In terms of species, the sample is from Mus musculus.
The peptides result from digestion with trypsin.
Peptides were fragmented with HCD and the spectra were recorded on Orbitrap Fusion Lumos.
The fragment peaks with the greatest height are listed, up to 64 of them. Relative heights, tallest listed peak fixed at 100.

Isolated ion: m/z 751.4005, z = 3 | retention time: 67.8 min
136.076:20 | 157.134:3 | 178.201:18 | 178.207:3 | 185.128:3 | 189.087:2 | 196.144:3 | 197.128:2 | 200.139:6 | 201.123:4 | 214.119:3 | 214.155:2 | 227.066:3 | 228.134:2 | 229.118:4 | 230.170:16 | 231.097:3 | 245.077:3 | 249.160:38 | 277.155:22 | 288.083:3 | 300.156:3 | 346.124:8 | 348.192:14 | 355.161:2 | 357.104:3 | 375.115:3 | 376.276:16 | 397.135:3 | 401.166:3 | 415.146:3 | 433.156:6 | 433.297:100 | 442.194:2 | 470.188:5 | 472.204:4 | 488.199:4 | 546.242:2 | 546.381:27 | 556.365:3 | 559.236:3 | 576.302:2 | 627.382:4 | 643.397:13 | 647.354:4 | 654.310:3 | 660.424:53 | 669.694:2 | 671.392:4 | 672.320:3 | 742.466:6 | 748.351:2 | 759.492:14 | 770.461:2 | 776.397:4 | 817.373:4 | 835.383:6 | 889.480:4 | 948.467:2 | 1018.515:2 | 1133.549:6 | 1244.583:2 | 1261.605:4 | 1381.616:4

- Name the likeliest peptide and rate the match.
  * YIALDGDSLSTEDLVNLGK(+229.16) [99%]

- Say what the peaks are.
  m/z 376.276: y1
m/z 433.297: y2
m/z 546.381: y3
m/z 660.424: y4
m/z 759.492: y5
m/z 277.155: b2
m/z 348.192: b3
m/z 576.302: b5
m/z 748.351: b7
m/z 835.383: b8
m/z 948.467: b9
m/z 643.397: y4-NH3
m/z 742.466: y5-NH3
m/z 817.373: b8-H2O
m/z 249.160: a2
m/z 157.134: internal-IA-CO
m/z 185.128: internal-IA
m/z 189.087: internal-ST
m/z 200.139: internal-NL-CO
m/z 201.123: internal-SL
m/z 214.119: internal-VN
m/z 227.066: internal-ED-H2O
m/z 228.134: internal-NL
m/z 229.118: internal-LD
m/z 231.097: internal-TE
m/z 245.077: internal-ED
m/z 288.083: internal-DGD
m/z 300.156: internal-ALD
m/z 346.124: internal-TED
m/z 375.115: internal-DGDS
m/z 401.166: internal-LDGD
m/z 433.156: internal-STED
m/z 136.076: imm(Y)
m/z 230.170: intact tag

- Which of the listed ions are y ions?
  y1, y2, y3, y4 and y5.

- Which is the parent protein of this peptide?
  Histidine ammonia-lyase (Hal, P35492), residues 113 to 131.

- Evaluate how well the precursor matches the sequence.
  Error in ppm: +0.5 (calculated m/z 751.4002).